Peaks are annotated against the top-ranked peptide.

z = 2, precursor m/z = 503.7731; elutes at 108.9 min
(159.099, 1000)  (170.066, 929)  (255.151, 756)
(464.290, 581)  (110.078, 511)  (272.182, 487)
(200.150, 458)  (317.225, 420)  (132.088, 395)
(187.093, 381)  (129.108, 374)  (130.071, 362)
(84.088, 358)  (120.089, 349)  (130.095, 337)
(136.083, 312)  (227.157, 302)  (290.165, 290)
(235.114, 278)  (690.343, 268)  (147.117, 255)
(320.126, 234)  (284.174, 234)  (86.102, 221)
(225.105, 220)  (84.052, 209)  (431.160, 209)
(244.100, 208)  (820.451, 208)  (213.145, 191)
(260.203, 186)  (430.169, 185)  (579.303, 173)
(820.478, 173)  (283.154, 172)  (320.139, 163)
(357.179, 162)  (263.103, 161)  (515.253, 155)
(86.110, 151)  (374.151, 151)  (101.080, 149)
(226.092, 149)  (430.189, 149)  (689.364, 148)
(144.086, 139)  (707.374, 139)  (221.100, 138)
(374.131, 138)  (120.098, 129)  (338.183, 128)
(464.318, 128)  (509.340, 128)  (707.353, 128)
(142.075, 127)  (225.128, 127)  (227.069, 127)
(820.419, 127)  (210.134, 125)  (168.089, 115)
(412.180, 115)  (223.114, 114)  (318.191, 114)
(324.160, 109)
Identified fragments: 147.117 is y1 +K; 260.203 is y2 +L; 317.225 is y3 +G; 464.290 is y4 +F; 579.303 is y5 +D; 290.165 is y5²⁺; 707.374 is y6 +Q; 820.451 is y7 +L; 690.343 is b5; 689.364 is y6-H2O; 159.099 is a1; 272.182 is a2
Top candidate: WLQDFGLK
Probability: 99%
PTMs: none
Calculated monoisotopic mass: 1005.5284 Da
Precursor mass error: +3.3 ppm
Matched intensity: 26%
Cleavages seen: 7 of 7
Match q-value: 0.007
Precursor neutral mass: 1005.532 Da

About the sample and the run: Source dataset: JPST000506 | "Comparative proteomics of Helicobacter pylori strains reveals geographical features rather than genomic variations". Enzyme used for proteolysis: trypsin.